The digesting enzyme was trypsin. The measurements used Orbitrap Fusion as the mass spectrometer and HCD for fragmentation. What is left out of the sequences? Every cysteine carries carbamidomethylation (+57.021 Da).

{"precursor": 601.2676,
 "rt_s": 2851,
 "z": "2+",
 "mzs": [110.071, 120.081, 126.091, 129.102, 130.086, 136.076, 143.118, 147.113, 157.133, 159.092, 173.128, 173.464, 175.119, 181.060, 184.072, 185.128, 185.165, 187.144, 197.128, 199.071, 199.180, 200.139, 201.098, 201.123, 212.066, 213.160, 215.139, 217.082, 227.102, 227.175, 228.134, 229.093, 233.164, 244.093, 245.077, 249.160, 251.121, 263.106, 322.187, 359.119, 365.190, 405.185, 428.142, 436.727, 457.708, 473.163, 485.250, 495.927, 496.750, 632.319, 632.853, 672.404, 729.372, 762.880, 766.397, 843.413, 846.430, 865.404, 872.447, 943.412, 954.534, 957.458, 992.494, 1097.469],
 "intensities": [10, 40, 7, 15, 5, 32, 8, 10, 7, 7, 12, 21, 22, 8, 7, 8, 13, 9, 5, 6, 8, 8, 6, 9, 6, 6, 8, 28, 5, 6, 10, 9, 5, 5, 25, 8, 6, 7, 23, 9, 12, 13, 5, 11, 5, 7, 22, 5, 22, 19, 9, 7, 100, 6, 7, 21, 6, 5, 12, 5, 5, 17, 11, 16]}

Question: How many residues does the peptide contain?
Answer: The peptide has 9 residues.

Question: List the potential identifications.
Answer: DENNPFYFR (very strong)

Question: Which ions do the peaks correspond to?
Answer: 120.081 imm F, 136.076 imm Y, 175.119 y_1, 201.098 internal-NN-CO, 217.082 a_2, 229.093 internal-NN, 244.093 internal-EN, 245.077 b_2, 322.187 y_2, 359.119 b_3, 365.190 y_5 2+, 473.163 b_4, 485.250 y_3, 632.319 y_4, 729.372 y_5, 843.413 y_6, 957.458 y_7

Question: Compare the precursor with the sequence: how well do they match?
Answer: Against the calculated m/z of 601.2673, the error is +0.5 ppm.

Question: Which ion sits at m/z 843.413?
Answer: The ion y_6 gives the peak at m/z 843.413; it corresponds to the last 6 residues (NPFYFR), charge 1+.

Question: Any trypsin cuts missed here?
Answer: The peptide contains none.

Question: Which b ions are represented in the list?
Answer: b2, b3 and b4.